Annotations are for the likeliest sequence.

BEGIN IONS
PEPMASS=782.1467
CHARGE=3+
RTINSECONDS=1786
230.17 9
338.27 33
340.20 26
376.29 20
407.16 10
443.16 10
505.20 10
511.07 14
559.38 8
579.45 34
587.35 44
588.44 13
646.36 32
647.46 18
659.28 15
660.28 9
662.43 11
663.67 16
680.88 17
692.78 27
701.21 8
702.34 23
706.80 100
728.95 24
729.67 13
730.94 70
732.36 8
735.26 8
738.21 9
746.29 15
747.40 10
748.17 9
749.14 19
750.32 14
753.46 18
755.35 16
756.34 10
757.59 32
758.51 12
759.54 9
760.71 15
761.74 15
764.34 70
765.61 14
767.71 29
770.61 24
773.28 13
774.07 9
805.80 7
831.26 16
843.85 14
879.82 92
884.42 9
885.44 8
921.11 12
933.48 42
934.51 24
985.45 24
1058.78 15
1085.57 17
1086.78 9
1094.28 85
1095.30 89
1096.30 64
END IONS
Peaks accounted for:
376.29	y(1)
505.20	y(2)
559.38	a(1)
587.35	b(1)
588.44	b(1) M+1
646.36	y(7)++
706.80	b(6)++
730.94	y(8)++
735.26	y(4)
755.35	b(7)++ or b(3)
805.80	b(8)++
831.26	y(10)++
879.82	y(11)++
884.42	b(4)
933.48	y(6)
934.51	y(6) M+1
985.45	b(11)++
Peptide matches:
* (tmt)-K(tmt)PAEK(ac)K(tmt)PTTEEK(tmt), probability 0.99
Formula: C94[13C]16H186N20[15N]4O30; Bonds covered: 8 of 11; Precursor neutral mass: 2343.418 Da

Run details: Species: Homo sapiens. Cell lysates digested, acetyl-lysine peptides enriched with an antibody, TMT-10plex labelled with a pooled bridge channel, analysed by LC-MS/MS on an Orbitrap Fusion. Conditions of this sample: material: cells; health: high grade serous ovarian cancer; extract: acetyl-lysine peptide enrichment (acetylome); multiplexed conditions: cell line pairs (platinum-sensitive and resistant), carboplatin 8 h, 24 h or vehicle, plus bridge channel. Cleavage enzyme: trypsin. MS instrument: Orbitrap Fusion | fragmentation: CID. Low-resolution MS/MS; allow 0.5 m/z on fragment masses.